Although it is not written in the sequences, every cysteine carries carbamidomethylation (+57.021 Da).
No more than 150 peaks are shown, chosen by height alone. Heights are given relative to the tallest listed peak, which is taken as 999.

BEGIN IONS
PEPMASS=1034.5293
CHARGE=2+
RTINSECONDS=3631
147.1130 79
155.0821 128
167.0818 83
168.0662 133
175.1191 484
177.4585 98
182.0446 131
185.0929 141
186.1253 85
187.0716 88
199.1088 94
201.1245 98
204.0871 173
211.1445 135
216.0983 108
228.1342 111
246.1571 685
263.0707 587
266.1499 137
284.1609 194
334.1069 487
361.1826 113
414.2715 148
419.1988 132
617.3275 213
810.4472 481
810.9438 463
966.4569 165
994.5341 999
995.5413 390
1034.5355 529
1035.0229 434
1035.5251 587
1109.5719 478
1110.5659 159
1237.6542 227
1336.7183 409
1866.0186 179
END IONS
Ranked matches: {"EGFDPSVVKDPLFYLDAR": 0.99}
Mods: none; Molecular formula: C96H142N22O29; Monoisotopic mass: 2067.0313 Da; Precursor error: +6.2 ppm; Backbone bonds with an ion: 9 of 17; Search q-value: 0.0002; Measured neutral mass: 2067.044 Da
Fragment annotation: 175.1191 -> y1, 246.1571 -> y2, 361.1826 -> y3, 994.5341 -> y8, 1109.5719 -> y9, 1237.6542 -> y10, 1336.7183 -> y11, 810.4472 -> y14^2+, 187.0716 -> b2, 167.0818 -> int. PS-H2O, 185.0929 -> int. PS, 211.1445 -> int. PL, 266.1499 -> int. PSV-H2O, 284.1609 -> int. PSV, 414.2715 -> int. SVVK, 810.9438 -> y14^2+ iso1, 995.5413 -> y8 iso1, 1110.5659 -> y9 iso1

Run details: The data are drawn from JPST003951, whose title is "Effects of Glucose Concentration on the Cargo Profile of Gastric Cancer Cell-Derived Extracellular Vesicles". Source organism: Mus musculus. Sample details: strain: GAN-KP gastric cancer cells; material: extracellular vesicles from conditioned medium. Enzymatic digestion was performed using trypsin. The experiment used Q Exactive as its mass spectrometer.